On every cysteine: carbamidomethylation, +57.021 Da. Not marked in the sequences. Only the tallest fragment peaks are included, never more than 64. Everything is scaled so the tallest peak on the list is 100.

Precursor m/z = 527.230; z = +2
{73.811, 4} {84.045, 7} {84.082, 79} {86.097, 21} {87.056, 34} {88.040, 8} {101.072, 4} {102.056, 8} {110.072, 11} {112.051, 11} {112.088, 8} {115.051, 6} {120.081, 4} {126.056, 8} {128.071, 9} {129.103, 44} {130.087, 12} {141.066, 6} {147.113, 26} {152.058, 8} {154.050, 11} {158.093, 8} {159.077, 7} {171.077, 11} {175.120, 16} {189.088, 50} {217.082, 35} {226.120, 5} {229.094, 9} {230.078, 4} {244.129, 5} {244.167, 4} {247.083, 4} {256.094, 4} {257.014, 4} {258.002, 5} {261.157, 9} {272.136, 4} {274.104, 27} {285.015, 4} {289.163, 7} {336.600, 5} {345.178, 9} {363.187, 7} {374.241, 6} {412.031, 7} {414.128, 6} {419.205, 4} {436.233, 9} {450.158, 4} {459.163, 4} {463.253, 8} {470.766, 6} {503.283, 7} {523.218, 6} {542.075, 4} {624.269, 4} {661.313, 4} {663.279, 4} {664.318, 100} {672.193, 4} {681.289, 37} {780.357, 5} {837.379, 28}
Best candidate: SEGVGTCSEK (confident, 99%)
Formula: C40H68N12O19S
Bond coverage: 7 of 9
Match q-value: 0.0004
Protein match: Zinc finger protein 609 (ZNF609, O15014)
Position in protein: 172-181
Taxon: Homo sapiens
Observed mass: 1052.445 Da
Stretches of unproven order: S1-E2, S8-E9
Identified fragments: 84.082 = immonium K-NH3; 189.088 = a2; 129.103 = y1-H2O; 681.289 = y6; 217.082 = b2; 837.379 = y8; 274.104 = b3; 147.113 = y1; 130.087 = y1-NH3; 345.178 = y3-H2O; 102.056 = immonium E; 84.045 = immonium E-H2O; 363.187 = y3; 523.218 = y4; 780.357 = y7; 256.094 = b3-H2O; 624.269 = y5; 663.279 = y6-H2O

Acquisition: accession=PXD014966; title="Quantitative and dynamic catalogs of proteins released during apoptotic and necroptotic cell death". The sample under study is from Homo sapiens. The digestion used trypsin. Ion dissociation was performed by HCD.